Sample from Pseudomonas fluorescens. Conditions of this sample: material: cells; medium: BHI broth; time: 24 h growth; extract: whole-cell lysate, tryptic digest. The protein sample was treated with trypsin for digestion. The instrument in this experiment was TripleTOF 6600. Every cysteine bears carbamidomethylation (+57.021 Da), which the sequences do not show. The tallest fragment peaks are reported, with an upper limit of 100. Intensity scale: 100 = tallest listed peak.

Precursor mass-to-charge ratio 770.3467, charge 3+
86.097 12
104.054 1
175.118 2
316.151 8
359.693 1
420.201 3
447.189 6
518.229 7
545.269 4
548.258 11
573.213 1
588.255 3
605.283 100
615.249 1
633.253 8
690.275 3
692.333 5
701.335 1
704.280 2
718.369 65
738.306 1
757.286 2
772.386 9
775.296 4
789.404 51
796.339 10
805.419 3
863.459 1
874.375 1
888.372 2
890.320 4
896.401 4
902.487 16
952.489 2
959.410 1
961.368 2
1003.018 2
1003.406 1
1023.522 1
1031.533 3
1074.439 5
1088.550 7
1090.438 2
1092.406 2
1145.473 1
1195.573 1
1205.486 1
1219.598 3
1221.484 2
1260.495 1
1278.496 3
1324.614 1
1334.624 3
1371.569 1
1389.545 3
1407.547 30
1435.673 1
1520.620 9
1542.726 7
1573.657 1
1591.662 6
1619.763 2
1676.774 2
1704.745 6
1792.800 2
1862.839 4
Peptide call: SDIMADGPSTDMGELALGQNMR
ID confidence: 0.99
Mods: none
Mass error: +2.1 ppm
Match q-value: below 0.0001
From protein: DNA-directed RNA polymerase subunit beta (rpoB, Q3K5Y1)
Observed mass: 2308.018 Da
Peak assignments: 86.097 [Imm-L/I] | 104.054 [Imm-M] | 175.118 [y1] | 316.151 [b3] | 359.693 [y6(2+)] | 420.201 [y3] | 447.189 [b4] | 518.229 [b5] | 548.258 [y4] | 588.255 [y5-NH3] | 605.283 [y5] | 615.249 [b6-H2O] | 633.253 [b6] | 690.275 [b7] | 701.335 [y6-NH3] | 718.369 [y6] | 772.386 [y7-NH3] | 789.404 [y7] | 874.375 [b9] | 896.401 [y17(2+)] | 902.487 [y8] | 1031.533 [y9] | 1088.550 [y10] | 1090.438 [b11] | 1219.598 [y11] | 1221.484 [b12] | 1260.495 [b13-H2O] | 1278.496 [b13] | 1334.624 [y12] | 1389.545 [b14-H2O] | 1407.547 [b14] | 1435.673 [y13] | 1520.620 [b15] | 1573.657 [b16-H2O] | 1591.662 [b16] | 1619.763 [y15] | 1676.774 [y16] | 1704.745 [b17] | 1862.839 [y18]